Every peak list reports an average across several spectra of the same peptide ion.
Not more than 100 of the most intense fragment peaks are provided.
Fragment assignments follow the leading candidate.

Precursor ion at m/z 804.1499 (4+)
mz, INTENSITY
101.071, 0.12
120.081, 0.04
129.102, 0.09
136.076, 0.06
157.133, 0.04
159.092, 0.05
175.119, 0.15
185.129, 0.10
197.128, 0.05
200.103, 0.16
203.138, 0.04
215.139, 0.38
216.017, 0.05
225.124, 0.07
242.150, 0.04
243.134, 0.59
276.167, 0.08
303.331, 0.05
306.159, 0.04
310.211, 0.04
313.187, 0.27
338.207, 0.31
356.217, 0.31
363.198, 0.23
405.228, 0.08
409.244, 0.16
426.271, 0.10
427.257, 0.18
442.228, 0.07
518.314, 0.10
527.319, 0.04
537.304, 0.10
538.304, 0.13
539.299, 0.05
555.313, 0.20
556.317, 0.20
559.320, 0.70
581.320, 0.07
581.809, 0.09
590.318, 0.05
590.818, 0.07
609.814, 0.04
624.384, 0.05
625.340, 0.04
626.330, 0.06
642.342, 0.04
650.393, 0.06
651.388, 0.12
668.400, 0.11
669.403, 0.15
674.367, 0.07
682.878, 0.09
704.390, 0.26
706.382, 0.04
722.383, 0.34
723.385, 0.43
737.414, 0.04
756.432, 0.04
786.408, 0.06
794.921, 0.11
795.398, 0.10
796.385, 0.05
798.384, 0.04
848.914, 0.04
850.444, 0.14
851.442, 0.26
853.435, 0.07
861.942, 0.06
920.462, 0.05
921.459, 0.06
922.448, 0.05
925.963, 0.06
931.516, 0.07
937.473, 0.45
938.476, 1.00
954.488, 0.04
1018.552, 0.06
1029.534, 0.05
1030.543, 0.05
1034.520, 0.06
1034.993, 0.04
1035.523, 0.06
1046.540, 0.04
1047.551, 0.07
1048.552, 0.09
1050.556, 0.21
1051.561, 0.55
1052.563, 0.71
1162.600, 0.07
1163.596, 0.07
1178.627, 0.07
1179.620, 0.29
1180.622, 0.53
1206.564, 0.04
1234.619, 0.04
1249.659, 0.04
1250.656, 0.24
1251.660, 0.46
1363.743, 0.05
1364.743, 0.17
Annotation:
175.119,y1
306.159,y2
405.228,y3
518.314,y4
704.390,y5
931.516,y7
1018.552,y8
853.435,b7
861.942,b15^2
925.963,b16^2
954.488,b17^2
706.382,b6-18
796.385,b14-18^2
101.071,immonium Q
159.092,immonium W
Best match: LPELRDEDKSPQNSIQGC(cam)QSQVWIVMR, probability 0.90
Chemical formula: C136H221N41O45S2; Cleavages seen: 11 of 26; Residues whose order the peaks leave open: L1-E7, D8-I15, C18-Q19, Q21-V22

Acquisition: Sampled organism(s): Escherichia coli. How were the ions fragmented? By HCD.